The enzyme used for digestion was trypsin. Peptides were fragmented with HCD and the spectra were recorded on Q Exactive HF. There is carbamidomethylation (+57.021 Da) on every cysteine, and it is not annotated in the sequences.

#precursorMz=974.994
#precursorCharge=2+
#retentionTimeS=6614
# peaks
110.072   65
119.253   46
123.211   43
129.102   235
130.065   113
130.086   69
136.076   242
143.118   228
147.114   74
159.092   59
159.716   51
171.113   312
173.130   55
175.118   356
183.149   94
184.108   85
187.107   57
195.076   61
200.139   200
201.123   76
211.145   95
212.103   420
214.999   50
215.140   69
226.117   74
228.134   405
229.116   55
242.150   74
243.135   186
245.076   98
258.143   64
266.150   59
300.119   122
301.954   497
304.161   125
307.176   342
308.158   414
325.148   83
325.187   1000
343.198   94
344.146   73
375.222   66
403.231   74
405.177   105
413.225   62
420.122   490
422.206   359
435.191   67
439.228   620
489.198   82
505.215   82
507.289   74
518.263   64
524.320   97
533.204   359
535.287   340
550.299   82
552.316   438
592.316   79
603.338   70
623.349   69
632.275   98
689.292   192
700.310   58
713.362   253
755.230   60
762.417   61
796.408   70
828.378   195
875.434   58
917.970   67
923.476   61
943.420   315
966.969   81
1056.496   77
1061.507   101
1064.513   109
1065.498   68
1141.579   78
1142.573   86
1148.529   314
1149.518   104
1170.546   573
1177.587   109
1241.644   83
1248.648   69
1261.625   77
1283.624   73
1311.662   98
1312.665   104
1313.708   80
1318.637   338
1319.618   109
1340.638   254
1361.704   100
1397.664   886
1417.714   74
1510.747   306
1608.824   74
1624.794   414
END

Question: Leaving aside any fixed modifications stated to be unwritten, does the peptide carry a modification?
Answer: Nope.

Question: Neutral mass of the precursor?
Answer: 1947.973 Da, the result of (m/z minus 1.00728) times 2.

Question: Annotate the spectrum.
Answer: 175.118 (y1+ +R), 304.161 (y2+ +E), 403.231 (y3+ +V), 550.299 (y4+ +F), 713.362 (y5+ +Y), 828.378 (y6+ +D), 943.420 (y7+ +D), 1056.496 (y8+ +L), 1170.546 (y9+ +N), 1283.624 (y10+ +I), 1340.638 (y11+ +G), 1397.664 (y12+ +G), 1510.747 (y13+ +L), 1624.794 (y14+ +N), 917.970 (y16++ +PL), 212.103 (b2+ +NP), 325.187 (b3+ +L), 439.228 (b4+ +N), 552.316 (b5+ +L), 195.076 (b2-NH3+), 307.176 (b3-H2O+), 308.158 (b3-NH3+), 422.206 (b4-NH3+), 535.287 (b5-NH3+), 592.316 (b6-NH3+), 762.417 (b8-NH3+), 184.108 (a2+), 524.320 (a5+), 143.118 (internal-LG-CO), 171.113 (internal-LG), 183.149 (internal-PL-CO), 200.139 (internal-LN-CO), 201.123 (internal-LD-CO), 211.145 (internal-PL), 228.134 (internal-LN), 229.116 (internal-LD), 344.146 (internal-LDD), 136.076 (imm Y)

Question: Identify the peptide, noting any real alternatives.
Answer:
- NPLNLGGINLDDYFVER | 0.99

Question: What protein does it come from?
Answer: Uncharacterized protein AT4g20720 (F21C20.70, Q9SVH5), residues 192 to 208 (shared; other genes: 7).